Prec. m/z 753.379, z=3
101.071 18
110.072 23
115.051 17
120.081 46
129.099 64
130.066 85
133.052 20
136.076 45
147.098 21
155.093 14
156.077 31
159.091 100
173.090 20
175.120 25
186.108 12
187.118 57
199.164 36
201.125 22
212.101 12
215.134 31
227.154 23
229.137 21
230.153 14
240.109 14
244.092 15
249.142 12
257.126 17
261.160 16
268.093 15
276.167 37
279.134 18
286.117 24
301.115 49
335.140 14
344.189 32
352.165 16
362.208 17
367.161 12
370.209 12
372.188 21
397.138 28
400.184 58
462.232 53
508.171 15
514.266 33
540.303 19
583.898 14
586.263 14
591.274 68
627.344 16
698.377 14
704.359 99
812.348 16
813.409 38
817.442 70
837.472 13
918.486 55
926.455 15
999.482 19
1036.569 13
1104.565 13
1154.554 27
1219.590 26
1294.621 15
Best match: LTKPENQDIDWTLLEGETR
Probability: 0.99
Modified residues: none
Chemical formula: C98H156N26O35
Calculated mass: 2257.1226 Da
Explained intensity: 33%
Bond coverage: 10 of 18
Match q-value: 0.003
From protein: Plastin-3 (PLS3, P13797)
Location: 380-398
Cleavage: one end was not made by the enzyme
Residues the ladder does not order: L1-D8, G16-E17
What each peak is: 101.071 (imm. Q), 159.091 (imm. W), 175.120 (y1), 276.167 (y2), 462.232 (y4), 591.274 (y5), 704.359 (y6), 817.442 (y7), 918.486 (y8), 926.455 (b8), 1104.565 (y9), 1154.554 (b10), 1219.590 (y10)

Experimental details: The sample under study is from Homo sapiens. Experimental condition: material: saliva. enzyme=trypsin. Data were collected on Q Exactive.